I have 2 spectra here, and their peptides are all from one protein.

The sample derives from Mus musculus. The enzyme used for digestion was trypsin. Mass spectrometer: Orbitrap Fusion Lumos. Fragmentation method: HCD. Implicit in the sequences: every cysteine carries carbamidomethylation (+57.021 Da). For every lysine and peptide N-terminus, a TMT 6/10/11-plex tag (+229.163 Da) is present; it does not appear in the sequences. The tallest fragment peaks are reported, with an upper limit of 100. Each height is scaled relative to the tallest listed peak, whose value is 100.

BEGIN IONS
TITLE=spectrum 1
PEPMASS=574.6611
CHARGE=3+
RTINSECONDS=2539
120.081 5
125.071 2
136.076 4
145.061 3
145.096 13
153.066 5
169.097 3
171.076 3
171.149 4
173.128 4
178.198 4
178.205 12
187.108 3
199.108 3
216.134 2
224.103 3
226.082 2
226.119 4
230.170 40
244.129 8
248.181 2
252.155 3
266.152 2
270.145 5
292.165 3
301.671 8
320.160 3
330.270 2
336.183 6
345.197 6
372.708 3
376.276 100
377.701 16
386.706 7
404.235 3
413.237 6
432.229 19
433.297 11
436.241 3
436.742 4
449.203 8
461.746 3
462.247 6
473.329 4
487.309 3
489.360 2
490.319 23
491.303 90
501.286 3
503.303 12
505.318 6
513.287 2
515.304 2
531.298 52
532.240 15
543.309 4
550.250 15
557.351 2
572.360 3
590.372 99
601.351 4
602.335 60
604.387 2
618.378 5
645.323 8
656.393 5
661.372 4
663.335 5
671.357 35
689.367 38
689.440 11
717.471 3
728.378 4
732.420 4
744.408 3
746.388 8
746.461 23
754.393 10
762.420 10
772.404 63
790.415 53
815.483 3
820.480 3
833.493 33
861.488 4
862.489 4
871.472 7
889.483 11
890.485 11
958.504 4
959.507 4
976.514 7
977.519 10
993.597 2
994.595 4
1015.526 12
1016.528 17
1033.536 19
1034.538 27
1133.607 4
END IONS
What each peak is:
376.28: y1+ +K
491.30: y2+ +D
590.37: y3+ +V
689.44: y4+ +V
746.46: y5+ +G
833.49: y6+ +S
345.20: b1+ +D
432.23: b2+ +S
531.30: b3+ +V
602.34: b4+ +A
689.37: b5+ +S
790.42: b6+ +T
889.48: b7+ +V
976.51: b8+ +S
1033.54: b9+ +G
572.36: y3-H2O+
815.48: y6-H2O+
513.29: b3-H2O+
671.36: b5-H2O+
772.40: b6-H2O+
871.47: b7-H2O+
958.50: b8-H2O+
1015.53: b9-H2O+
404.24: a2+
503.30: a3+
661.37: a5+
762.42: a6+
861.49: parent++
145.06: internal-SG
169.10: internal-SV-H2O
187.11: internal-SV
226.12: internal-VSG-H2O
244.13: internal-VSG
230.17: intact tag
890.49: b7+ isotope
959.51: b8-H2O+ isotope
Possible identities:
#1 DSVASTVSGVVDK (0.99)

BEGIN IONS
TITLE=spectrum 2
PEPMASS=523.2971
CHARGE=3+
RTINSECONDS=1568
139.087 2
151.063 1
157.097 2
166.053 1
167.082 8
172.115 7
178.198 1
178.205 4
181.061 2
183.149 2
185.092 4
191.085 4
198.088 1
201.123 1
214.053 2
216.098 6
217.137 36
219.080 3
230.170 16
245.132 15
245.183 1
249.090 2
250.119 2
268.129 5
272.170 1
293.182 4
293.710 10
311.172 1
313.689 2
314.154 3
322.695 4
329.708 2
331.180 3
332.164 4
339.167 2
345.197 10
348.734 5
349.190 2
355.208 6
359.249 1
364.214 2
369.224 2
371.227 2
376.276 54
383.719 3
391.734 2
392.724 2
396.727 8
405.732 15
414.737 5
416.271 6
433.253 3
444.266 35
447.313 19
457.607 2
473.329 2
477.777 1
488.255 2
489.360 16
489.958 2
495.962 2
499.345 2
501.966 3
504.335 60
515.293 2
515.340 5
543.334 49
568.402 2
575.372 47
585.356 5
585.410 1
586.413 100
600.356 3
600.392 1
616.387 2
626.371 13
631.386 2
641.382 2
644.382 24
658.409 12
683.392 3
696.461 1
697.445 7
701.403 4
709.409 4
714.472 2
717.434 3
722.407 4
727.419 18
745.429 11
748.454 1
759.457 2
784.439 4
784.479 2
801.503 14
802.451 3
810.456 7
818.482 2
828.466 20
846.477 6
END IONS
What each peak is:
376.28: y1+ +K
447.31: y2+ +A
504.34: y3+ +G
575.37: y4+ +A
722.41: y5+ +M(ox)
345.20: b1+ +D
444.27: b2+ +V
543.33: b3+ +V
644.38: b4+ +T
745.43: b5+ +T
846.48: b6+ +T
359.25: y1-NH3+
658.41: y5-CH4SO+
759.46: y6-CH4SO+
626.37: b4-H2O+
727.42: b5-H2O+
828.47: b6-H2O+
416.27: a2+
515.34: a3+
616.39: a4+
717.43: a5+
818.48: a6+
501.97: parent-CH4SO+++
784.44: parent++
191.09: internal-M(ox)A-CO
201.12: internal-VT
219.08: internal-M(ox)A
249.09: internal-TM(ox)
230.17: intact tag
Possible identities:
#1 DVVTTTM(ox)AGAK (0.99)

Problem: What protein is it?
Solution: Perilipin-2 (Plin2, P43883).

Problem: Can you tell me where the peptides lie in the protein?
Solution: DVVTTTMAGAK (117-127), DSVASTVSGVVDK (128-140).

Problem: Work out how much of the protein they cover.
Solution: They cover 6% of the protein, 24 of its 425 residues.